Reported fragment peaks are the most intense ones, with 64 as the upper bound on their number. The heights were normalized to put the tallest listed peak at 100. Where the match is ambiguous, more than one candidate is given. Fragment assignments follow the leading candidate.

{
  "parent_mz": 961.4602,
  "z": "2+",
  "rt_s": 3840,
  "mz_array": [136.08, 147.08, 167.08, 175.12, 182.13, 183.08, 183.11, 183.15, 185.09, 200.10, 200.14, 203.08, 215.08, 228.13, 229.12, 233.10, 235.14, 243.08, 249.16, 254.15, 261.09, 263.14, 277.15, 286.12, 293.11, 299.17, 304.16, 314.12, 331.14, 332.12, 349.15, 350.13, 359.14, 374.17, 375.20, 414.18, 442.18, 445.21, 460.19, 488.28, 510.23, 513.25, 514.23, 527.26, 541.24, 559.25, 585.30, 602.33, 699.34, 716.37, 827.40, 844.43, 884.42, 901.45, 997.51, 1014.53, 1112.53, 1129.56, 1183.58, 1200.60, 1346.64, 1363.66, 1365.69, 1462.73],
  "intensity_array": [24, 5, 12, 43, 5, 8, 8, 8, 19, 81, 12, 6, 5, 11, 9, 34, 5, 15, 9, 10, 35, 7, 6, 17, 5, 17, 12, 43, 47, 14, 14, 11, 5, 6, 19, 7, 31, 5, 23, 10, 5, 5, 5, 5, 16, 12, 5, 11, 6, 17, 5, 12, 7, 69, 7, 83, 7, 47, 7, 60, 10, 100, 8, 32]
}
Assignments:
175.12 y1 +R
304.16 y2 +E
375.20 y3 +A
488.28 y4 +L
602.33 y5 +N
716.37 y6 +N
844.43 y7 +Q
901.45 y8 +G
1014.53 y9 +L
1129.56 y10 +D
1200.60 y11 +A
1363.66 y12 +Y
1462.73 y13 +V
261.09 b2 +EM
332.12 b3 +A
460.19 b4 +Q
559.25 b5 +V
585.30 y5-NH3
699.34 y6-NH3
827.40 y7-NH3
884.42 y8-NH3
997.51 y9-NH3
1112.53 y10-NH3
1183.58 y11-NH3
1346.64 y12-NH3
243.08 b2-H2O
314.12 b3-H2O
442.18 b4-H2O
541.24 b5-H2O
233.10 a2
200.10 AQ internal
200.14 QV-CO internal
203.08 MA internal
228.13 QV internal
229.12 DL internal
235.14 VY-CO internal
263.14 VY internal
299.17 AQV internal
331.14 MAQ internal
350.13 YAD internal
136.08 Imm-Y
Putative IDs:
#1 EMAQVYADLGQNNLAER	0.99
Monoisotopic mass: 1920.9000 Da; Precursor error: +3.1 ppm; Matched intensity: 85%; Source protein: TPR domain protein (TDE_1127, Q73NM5); Location: 480-496

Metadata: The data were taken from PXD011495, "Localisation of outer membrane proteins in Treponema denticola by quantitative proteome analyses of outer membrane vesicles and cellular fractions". Sample species: Treponema denticola ATCC 35405. Experimental condition: strain: ATCC 35405. Enzyme used for proteolysis: trypsin. Instrument | Q Exactive.